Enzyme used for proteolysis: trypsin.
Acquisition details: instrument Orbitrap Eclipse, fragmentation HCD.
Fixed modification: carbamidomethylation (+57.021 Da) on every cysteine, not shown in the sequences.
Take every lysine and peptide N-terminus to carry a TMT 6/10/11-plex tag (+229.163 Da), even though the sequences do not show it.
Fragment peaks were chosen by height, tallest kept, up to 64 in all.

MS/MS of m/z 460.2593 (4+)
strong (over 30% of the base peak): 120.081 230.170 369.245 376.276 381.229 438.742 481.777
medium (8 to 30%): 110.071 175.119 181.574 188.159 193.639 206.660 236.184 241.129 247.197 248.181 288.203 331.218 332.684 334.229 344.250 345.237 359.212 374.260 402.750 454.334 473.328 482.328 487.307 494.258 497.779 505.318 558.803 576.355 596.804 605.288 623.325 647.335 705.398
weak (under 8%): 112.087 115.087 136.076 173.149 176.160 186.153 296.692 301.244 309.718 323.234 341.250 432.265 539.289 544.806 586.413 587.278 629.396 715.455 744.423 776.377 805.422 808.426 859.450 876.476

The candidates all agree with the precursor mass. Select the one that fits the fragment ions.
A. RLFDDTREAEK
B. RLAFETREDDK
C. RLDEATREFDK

The answer is A, RLFDDTREAEK. Matched b and y fragment ions: 11 for A, 2 for B and 2 for C.

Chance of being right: 0.99
Ion assignments: 112.087 is Imm-R-NH3, 120.081 is Imm-F, 193.639 is b1++, 230.170 is whole tag, 376.276 is y1, 381.229 is b4++, 438.742 is b5++, 481.777 is y6++, 482.328 is b2-NH3, 487.307 is y2-H2O, 505.318 is y2, 539.289 is y7++, 558.803 is b7-NH3++, 576.355 is y3, 596.804 is y8++, 623.325 is b8-NH3++, 629.396 is b3-NH3, 705.398 is y4, 744.423 is b4-NH3, 859.450 is b5-NH3, 876.476 is b5